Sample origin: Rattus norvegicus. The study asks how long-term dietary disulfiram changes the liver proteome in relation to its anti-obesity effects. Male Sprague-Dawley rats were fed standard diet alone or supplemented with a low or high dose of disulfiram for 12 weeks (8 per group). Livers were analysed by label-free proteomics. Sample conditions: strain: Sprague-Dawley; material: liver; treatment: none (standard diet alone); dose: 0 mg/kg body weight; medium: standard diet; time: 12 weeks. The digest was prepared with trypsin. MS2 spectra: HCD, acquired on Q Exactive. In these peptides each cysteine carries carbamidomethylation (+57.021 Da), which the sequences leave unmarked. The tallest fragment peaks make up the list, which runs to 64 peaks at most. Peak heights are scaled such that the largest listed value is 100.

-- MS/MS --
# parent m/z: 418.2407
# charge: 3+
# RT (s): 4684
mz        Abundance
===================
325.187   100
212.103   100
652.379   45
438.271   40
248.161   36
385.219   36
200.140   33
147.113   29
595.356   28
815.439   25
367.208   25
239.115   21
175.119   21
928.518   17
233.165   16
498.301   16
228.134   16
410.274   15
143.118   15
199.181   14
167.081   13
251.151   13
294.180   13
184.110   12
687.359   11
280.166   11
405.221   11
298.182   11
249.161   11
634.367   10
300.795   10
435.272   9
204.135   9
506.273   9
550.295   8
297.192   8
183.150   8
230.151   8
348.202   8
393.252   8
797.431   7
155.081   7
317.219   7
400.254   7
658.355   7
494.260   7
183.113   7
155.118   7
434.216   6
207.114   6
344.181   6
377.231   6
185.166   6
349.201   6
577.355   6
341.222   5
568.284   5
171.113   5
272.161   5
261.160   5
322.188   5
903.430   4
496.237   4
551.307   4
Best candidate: PNILYGPLHTK
Reliability: firm, 99%
Modifications: none | Calculated monoisotopic mass: 1251.6976 Da | Protein: Alpha-aminoadipic semialdehyde dehydrogenase (Aldh7a1, Q64057) | Organism: Rattus norvegicus | Measured neutral mass: 1251.700 Da
Ion assignments:
147.113 y1
248.161 y2
385.219 y3
498.301 y4
595.356 y5
298.182 y5^2+
652.379 y6
815.439 y7
928.518 y8
212.103 b2
325.187 b3
438.271 b4
658.355 b6
230.151 y2-H2O
367.208 y3-H2O
634.367 y6-H2O
797.431 y7-H2O
184.110 a2
297.192 a3
410.274 a4
155.081 internal GP
200.140 internal NI-CO
228.134 internal NI
239.115 internal HT
251.151 internal LH
348.202 internal PLH
405.221 internal GPLH